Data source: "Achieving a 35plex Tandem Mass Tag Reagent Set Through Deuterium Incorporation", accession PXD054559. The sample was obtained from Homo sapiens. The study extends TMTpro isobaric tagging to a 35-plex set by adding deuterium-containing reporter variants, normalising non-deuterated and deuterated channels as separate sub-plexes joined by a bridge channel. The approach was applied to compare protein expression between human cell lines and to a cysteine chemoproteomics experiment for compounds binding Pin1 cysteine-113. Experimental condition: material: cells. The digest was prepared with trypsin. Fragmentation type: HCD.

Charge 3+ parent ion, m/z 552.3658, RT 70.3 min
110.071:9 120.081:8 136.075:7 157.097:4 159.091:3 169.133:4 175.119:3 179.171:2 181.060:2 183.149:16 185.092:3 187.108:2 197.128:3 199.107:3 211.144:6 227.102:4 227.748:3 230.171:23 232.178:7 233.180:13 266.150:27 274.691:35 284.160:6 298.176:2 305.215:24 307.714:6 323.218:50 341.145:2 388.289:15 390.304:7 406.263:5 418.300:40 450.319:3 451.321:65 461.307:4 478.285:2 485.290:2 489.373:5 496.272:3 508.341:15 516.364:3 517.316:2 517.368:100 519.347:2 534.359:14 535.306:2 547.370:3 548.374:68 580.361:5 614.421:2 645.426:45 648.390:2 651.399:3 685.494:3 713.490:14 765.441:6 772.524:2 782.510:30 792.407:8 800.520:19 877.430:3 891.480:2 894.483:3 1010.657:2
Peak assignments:
  451.321 y1
  548.374 y2
  274.691 y2++
  645.426 y3
  323.218 y3++
  418.300 b1
  517.368 b2
  614.421 b3
  713.490 b4
  800.520 b5
  1010.657 b7
  782.510 b5-H2O
  390.304 a1
  489.373 a2
  685.494 a4
  772.524 a5
  157.097 internal SP-CO
  169.133 internal VP-CO
  183.149 internal PL-CO
  185.092 internal SP
  187.108 internal VS
  197.128 internal VP
  211.144 internal PL
  266.150 internal PVS-H2O
  284.160 internal PVS
  298.176 internal SPL
  305.215 cleaved tag
Proposed sequence: (tmtpro)-LVPVSPLPPK(tmtpro)
Probability correct: 99%
Modifications: a TMTpro tag on the N-terminus and a TMTpro tag on K10 | Molecular formula: C67[13C]14H137N13[15N]4O18 | Calculated mass: 1654.0679 Da | Intensity explained: 74% | Backbone bonds with an ion: 8 of 9 | Protein match: Adenylyltransferase and sulfurtransferase MOCS3 (MOCS3, O95396) | Precursor neutral mass: 1654.076 Da | Order taken from the database: P6-L7